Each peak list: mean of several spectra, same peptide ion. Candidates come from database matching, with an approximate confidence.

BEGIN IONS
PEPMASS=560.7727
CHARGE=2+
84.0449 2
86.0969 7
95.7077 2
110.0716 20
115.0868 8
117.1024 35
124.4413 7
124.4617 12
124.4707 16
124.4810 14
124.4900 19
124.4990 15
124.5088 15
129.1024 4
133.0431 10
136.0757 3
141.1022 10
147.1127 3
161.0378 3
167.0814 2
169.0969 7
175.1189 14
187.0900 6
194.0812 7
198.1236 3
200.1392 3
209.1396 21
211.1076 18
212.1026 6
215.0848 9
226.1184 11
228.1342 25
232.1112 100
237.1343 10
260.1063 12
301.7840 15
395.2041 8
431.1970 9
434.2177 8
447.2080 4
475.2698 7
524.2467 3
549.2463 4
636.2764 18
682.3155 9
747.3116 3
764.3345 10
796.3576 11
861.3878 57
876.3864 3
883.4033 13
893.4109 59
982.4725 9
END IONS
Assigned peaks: 175.1189 y1+, 395.2041 y3+, 524.2467 y4+, 682.3155 y6+, 796.3576 y7+, 893.4109 y8+, 447.2080 y8++, 228.1342 b2+, 876.3864 y8-NH3+, 211.1076 b2-NH3+, 200.1392 a2+, 84.0449 imm(E-H2O), 136.0757 imm(Y)
Best hit: VQPNGTEGYR
Reliability: 0.99
Elemental formula: C47H73N15O17 | Calculated mass: 1119.5309 Da | Matched intensity: 23% | Cleavages seen: 6 of 9 | Organism: Escherichia coli | Residues whose order the peaks leave open: V1-Q2, G5-T6, G8-Y9

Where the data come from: Species of origin: Escherichia coli. MS/MS fragmentation: HCD.